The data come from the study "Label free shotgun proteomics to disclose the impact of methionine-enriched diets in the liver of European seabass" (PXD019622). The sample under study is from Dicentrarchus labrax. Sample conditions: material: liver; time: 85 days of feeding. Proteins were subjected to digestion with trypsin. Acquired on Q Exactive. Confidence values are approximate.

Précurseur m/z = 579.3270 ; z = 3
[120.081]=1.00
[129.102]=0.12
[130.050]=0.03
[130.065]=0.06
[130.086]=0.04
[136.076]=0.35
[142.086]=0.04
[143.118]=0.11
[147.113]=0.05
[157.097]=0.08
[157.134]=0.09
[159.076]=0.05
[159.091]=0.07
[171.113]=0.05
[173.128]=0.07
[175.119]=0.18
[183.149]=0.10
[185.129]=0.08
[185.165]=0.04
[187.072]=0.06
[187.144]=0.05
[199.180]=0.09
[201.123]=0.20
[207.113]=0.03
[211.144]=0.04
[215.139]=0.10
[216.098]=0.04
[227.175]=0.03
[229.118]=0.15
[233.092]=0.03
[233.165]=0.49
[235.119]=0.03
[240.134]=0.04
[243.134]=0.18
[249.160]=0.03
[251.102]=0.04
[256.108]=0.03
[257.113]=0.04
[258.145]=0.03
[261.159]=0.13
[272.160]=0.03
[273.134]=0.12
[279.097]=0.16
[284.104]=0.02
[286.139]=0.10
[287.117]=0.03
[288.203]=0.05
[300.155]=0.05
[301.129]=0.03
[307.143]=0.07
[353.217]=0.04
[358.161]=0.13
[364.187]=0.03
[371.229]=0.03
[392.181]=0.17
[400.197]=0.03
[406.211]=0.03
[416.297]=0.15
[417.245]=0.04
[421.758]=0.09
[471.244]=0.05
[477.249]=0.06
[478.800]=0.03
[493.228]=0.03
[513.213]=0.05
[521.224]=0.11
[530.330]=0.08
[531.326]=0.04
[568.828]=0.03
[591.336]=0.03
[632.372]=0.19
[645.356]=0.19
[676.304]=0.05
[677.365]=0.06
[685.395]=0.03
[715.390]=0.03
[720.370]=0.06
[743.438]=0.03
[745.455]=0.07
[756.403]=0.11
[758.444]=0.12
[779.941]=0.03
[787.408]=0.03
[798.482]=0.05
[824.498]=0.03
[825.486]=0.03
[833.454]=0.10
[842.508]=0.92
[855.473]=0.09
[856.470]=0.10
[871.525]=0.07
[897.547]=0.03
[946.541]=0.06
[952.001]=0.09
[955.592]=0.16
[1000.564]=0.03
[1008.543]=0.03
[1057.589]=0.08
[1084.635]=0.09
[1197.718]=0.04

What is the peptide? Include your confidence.
FLYDLELPITDKIR
Assignment confidence: almost certain
Competing matches: none

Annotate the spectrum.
[(120.081, "imm. F"), (136.076, "imm. Y"), (175.119, "y1"), (183.149, "internal LP-CO"), (187.144, "internal IT-CO"), (201.123, "internal DL-CO"), (211.144, "internal LP"), (215.139, "internal IT"), (229.118, "internal DL"), (233.165, "a2"), (243.134, "internal LE"), (251.102, "internal YD-CO"), (261.159, "b2"), (279.097, "internal YD"), (288.203, "y2"), (358.161, "internal DLE"), (392.181, "internal LYD"), (406.211, "b3-H2O"), (416.297, "y3"), (421.758, "y7(2+)"), (471.244, "internal DLEL"), (521.224, "internal YDLE"), (531.326, "y4"), (632.372, "y5"), (745.455, "y6"), (824.498, "y7-H2O"), (825.486, "y7-NH3"), (842.508, "y7"), (955.592, "y8"), (1084.635, "y9"), (1197.718, "y10")]